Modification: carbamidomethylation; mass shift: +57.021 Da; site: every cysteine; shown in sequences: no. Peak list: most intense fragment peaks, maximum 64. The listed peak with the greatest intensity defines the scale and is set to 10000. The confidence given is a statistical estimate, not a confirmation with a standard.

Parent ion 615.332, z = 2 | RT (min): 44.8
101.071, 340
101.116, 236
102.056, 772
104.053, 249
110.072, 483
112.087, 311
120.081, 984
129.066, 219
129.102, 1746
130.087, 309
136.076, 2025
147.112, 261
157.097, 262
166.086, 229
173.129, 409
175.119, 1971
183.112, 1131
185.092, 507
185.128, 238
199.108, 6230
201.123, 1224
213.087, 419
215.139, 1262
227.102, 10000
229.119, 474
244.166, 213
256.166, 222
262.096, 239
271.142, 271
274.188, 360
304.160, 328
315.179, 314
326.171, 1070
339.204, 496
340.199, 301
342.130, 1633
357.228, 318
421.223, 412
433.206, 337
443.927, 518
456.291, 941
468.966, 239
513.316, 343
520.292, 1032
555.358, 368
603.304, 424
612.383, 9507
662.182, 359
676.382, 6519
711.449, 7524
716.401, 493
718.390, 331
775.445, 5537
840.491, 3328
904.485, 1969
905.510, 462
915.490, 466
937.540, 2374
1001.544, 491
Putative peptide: IDPEVGVVM[+15.9949]VR
Certainty: very strong
Mods: oxidation on M9 | Theoretical neutral mass: 1228.6486 Da | Share of listed intensity explained: 56% | Cleavages seen: 8 of 10 | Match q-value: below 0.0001 | Residues whose order the peaks leave open: I1-D2, G6-V7
Explained peaks:
101.071, 340 [?]
101.116, 236 [?]
102.056, 772 [imm E]
104.053, 249 [imm M]
110.072, 483 [?]
112.087, 311 [imm R-NH3]
120.081, 984 [?]
129.066, 219 [?]
129.102, 1746 [?]
130.087, 309 [?]
136.076, 2025 [?]
147.112, 261 [?]
157.097, 262 [?]
166.086, 229 [?]
173.129, 409 [?]
175.119, 1971 [y1]
183.112, 1131 [?]
185.092, 507 [?]
185.128, 238 [?]
199.108, 6230 [?]
201.123, 1224 [a2]
213.087, 419 [?]
215.139, 1262 [?]
227.102, 10000 [?]
229.119, 474 [b2]
244.166, 213 [?]
256.166, 222 [int(VGV)]
262.096, 239 [?]
271.142, 271 [?]
274.188, 360 [y2]
304.160, 328 [?]
315.179, 314 [?]
326.171, 1070 [b3]
339.204, 496 [?]
340.199, 301 [?]
342.130, 1633 [int(DPE)]
357.228, 318 [?]
421.223, 412 [y3]
433.206, 337 [?]
443.927, 518 [?]
456.291, 941 [y4-CH4SO]
468.966, 239 [?]
513.316, 343 [?]
520.292, 1032 [y4]
555.358, 368 [y5-CH4SO]
603.304, 424 [?]
612.383, 9507 [y6-CH4SO]
662.182, 359 [?]
676.382, 6519 [y6]
711.449, 7524 [y7-CH4SO]
716.401, 493 [?]
718.390, 331 [?]
775.445, 5537 [y7]
840.491, 3328 [y8-CH4SO]
904.485, 1969 [y8]
905.510, 462 [?]
915.490, 466 [?]
937.540, 2374 [?]
1001.544, 491 [y9]

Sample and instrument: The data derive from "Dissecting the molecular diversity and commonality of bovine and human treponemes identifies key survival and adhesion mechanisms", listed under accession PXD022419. Recorded for this sample: material: cell pellet. The protein sample was treated with trypsin for digestion. For these measurements the instrument was Q Exactive.